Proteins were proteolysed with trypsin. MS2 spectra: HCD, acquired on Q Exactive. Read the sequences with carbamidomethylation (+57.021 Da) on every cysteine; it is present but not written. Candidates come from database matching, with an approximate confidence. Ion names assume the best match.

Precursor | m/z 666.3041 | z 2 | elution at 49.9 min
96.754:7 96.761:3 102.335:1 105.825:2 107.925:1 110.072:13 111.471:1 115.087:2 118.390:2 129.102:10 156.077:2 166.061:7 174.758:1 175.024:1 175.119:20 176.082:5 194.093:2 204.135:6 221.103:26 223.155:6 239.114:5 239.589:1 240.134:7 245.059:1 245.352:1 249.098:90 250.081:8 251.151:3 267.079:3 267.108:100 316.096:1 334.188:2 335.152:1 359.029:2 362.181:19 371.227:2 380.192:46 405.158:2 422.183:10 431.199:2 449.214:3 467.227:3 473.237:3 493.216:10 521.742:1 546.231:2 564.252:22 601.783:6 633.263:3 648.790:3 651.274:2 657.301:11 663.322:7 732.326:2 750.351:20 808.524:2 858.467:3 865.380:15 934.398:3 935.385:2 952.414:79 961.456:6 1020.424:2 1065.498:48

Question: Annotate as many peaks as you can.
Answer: 175.119 (y1); 335.152 (y2); 422.183 (y3); 493.216 (y4); 564.252 (y5); 663.322 (y6); 750.351 (y7); 865.380 (y8); 952.414 (y9); 1065.498 (y10); 601.783 (y11^2+); 267.108 (b2); 380.192 (b3); 467.227 (b4); 405.158 (y3-NH3); 934.398 (y9-H2O); 935.385 (y9-NH3); 249.098 (b2-H2O); 362.181 (b3-H2O); 449.214 (b4-H2O); 651.274 (b6-H2O); 239.114 (a2); 657.301 (p-H2O^2+); 223.155 (int(HI-CO)); 251.151 (int(HI)); 110.072 (immonium H)

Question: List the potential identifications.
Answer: EHISDSVAASCR
Confidence in the match: 99%
Close rivals: n/a

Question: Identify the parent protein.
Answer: Triosephosphate isomerase (TRIADDRAFT_38509, B3SCI7, Trichoplax adhaerens), residues 194 to 205.

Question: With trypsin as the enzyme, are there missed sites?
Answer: None were missed.